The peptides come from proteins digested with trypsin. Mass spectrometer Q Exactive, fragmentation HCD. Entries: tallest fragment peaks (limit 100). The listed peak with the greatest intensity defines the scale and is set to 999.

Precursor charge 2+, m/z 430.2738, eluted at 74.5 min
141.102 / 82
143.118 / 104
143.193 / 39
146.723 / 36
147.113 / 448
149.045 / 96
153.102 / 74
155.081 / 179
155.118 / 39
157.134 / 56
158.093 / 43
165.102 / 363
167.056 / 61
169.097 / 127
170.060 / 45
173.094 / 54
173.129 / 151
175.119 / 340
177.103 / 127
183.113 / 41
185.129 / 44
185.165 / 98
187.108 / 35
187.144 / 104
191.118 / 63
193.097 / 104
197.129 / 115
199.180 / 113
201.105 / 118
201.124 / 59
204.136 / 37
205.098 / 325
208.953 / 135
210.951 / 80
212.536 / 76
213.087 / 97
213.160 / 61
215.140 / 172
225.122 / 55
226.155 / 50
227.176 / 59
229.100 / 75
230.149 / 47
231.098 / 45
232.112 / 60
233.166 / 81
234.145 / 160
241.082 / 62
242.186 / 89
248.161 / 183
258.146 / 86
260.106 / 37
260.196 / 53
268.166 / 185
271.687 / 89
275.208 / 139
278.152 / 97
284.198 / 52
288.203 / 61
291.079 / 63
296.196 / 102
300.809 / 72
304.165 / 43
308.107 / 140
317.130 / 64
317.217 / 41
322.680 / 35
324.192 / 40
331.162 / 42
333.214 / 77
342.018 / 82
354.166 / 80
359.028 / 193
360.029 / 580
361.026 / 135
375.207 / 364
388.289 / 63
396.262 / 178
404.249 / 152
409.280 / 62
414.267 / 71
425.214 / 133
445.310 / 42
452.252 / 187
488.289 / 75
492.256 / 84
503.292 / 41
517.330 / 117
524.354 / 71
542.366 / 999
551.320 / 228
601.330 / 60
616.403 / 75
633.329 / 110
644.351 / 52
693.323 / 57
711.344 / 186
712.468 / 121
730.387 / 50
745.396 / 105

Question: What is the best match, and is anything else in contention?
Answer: {"FGIPGLKK": 0.99}

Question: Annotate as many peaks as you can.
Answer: 542.37 is y5, 147.11 is y1, 205.10 is b2, 268.17 is internal-GIP, 396.26 is internal-PGLK, 275.21 is y2, 177.10 is a2, 712.47 is y7, 271.69 is y5++, 388.29 is y3, 445.31 is y4

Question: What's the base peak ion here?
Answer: The annotation at m/z 542.366 is y5, which stands for the last 5 residues (PGLKK), charge 1+.

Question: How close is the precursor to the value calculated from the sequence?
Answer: The calculated m/z is 430.2736, so the error is +0.4 ppm.